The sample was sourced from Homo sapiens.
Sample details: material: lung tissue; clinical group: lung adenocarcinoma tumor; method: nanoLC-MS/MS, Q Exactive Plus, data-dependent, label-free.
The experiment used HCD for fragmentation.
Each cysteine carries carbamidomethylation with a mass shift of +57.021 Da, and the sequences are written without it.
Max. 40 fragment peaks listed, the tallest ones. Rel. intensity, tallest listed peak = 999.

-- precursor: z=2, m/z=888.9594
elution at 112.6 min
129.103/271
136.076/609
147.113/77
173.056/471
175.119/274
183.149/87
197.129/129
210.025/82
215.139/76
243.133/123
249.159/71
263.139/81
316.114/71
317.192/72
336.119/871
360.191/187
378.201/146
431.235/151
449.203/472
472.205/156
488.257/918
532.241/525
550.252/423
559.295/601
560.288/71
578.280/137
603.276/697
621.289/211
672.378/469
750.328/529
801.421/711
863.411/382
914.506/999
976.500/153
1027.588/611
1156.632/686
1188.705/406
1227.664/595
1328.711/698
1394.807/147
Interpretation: (carb)-EYLTAEILELAGNAAR [confident, 99%]
Molecular formula: C77H125N21O27
Bonds covered: 14 of 15
Observed mass: 1775.904 Da
Residues whose order the peaks leave open: none
Fragment matches:
136.076	Imm-Y
173.056	b1
175.119	y1
197.129	int LT-H2O
215.139	int LT
243.133	int EI
317.192	y3
336.119	b2
360.191	int YLT-H2O
378.201	int YLT
431.235	y4
449.203	b3
488.257	y5
532.241	b4-H2O
550.252	b4
559.295	y6
603.276	b5-H2O
621.289	b5
672.378	y7
750.328	b6
801.421	y8
863.411	b7
914.506	y9
976.500	b8
1027.588	y10
1156.632	y11
1227.664	y12
1328.711	y13